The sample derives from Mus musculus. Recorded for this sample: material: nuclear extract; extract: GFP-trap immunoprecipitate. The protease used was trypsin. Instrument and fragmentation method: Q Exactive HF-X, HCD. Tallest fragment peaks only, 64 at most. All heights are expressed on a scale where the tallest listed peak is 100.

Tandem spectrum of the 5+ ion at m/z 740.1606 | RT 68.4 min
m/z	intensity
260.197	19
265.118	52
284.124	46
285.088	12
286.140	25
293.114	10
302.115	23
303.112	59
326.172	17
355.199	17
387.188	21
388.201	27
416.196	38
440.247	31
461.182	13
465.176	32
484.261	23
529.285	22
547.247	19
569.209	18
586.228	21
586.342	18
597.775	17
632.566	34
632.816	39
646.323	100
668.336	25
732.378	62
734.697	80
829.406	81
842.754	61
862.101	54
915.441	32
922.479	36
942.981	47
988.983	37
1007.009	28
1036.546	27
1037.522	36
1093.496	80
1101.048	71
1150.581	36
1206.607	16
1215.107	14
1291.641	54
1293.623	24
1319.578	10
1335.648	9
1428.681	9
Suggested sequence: GMNLLGGDENLGPEVGMQETLLHPGEEPRDGGHLK [good, 90%]
Modifications: none
Formula: C156H250N46O54S2
Monoisotopic mass: 3695.7672 Da
Share of listed intensity explained: 42%
Cleavages seen: 13 of 34
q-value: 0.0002
From protein: Protein SON (Son, Q9QX47)
Species: Mus musculus
Observed mass: 3695.767 Da
Peaks accounted for: y2 = 260.197 | int. GPE = 284.124 | int. EVG = 286.140 | b3 = 303.112 | int. PEV = 326.172 | a4 = 388.201 | b4 = 416.196 | y8++ = 440.247 | b5 = 529.285 | y12++ = 646.323 | y23+++ = 842.754 | y17++ = 942.981 | y18++ = 1007.009 | y20++ = 1101.048 | y21++ = 1150.581 | y22++ = 1215.107 | y12 = 1291.641 | y13 = 1428.681